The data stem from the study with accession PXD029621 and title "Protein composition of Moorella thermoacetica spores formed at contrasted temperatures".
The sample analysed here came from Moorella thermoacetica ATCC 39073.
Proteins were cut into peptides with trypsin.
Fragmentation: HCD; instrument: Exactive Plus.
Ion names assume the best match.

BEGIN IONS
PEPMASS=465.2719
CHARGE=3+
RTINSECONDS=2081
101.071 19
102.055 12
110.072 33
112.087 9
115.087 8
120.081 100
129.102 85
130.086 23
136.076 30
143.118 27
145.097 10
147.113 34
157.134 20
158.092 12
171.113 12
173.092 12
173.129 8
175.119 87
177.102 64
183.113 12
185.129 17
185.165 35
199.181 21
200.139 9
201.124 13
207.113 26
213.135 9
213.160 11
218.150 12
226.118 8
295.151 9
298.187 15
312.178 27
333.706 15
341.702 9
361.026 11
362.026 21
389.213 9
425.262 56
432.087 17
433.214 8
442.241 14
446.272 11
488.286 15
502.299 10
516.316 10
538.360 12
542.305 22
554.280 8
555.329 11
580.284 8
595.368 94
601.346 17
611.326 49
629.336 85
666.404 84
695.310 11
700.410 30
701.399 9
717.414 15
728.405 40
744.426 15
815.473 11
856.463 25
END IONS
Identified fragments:
y1: 175.119
y2: 312.178
y3: 425.262
y3²⁺: 213.135
y5: 595.368
y5²⁺: 298.187
y6: 666.404
y6²⁺: 333.706
b5: 542.305
b6: 629.336
b7: 728.405
b9: 856.463
y1-NH3: 158.092
y2-NH3: 295.151
b6-H2O: 611.326
b12-H2O²⁺: 601.346
a7: 700.410
int. VA-CO: 143.118
int. VA: 171.113
H immonium: 110.072
R-NH3 immonium: 112.087
Assignment: RLNTGSVAGIIHR
Probability correct: 0.99
Monoisotopic mass: 1392.7950 Da | Intensity explained: 48% | Precursor neutral mass: 1392.794 Da